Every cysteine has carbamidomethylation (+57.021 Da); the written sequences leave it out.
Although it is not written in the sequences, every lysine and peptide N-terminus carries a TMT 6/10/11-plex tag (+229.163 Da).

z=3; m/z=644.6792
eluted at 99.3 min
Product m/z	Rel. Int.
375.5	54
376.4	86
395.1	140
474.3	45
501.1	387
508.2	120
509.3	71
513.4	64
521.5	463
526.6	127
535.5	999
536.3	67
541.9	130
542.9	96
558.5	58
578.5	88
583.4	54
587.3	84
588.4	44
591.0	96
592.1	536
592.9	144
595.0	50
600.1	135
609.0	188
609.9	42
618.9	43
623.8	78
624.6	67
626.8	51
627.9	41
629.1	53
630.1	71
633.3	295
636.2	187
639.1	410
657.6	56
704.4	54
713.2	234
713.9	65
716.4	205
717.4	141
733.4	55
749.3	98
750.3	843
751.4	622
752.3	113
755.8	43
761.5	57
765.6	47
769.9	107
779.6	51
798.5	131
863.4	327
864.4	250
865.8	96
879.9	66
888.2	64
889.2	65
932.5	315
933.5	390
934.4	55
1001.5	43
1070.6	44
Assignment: MLLETDHINQIGYR
Chance of being right: 99%
Calculated monoisotopic mass: 1931.0138 Da | Precursor error: +1.0 ppm | Explained intensity: 45% | Backbone bonds with an ion: 10 of 13 | Source protein: Mediator of RNA polymerase II transcription subunit 23 (MED23, Q9ULK4) | Position in protein: 796-809 | Stretches of unproven order: M1-L2, G12-R14
Labelled peaks: [(395.1, "y3"), (474.3, "b2"), (501.1, "y8^2+"), (508.2, "y4"), (535.5, "b7^2+"), (558.5, "y9^2+"), (587.3, "b3"), (592.1, "b8^2+"), (609.0, "y10^2+"), (636.2, "y5"), (713.2, "b10^2+"), (716.4, "b4"), (750.3, "y6"), (863.4, "y7"), (932.5, "b6")]

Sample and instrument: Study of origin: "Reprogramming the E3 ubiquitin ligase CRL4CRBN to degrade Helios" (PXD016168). In terms of species, the sample is from Homo sapiens. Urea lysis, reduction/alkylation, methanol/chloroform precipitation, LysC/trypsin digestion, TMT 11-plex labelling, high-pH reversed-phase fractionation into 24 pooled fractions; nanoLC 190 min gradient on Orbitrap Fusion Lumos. The sample: run type: fraction series; strain: Jurkat; material: cells; health: T-cell acute lymphoblastic leukemia cell line; time: 4 hours; tmt channels: vehicle (DMSO) x3, ALV1 1 µM, ALV2 1 µM; fraction: 5. Cleavage enzyme: trypsin. Run on Orbitrap Fusion Lumos, fragmented with CID. Fragments were measured at unit resolution, so match them within 0.5 m/z.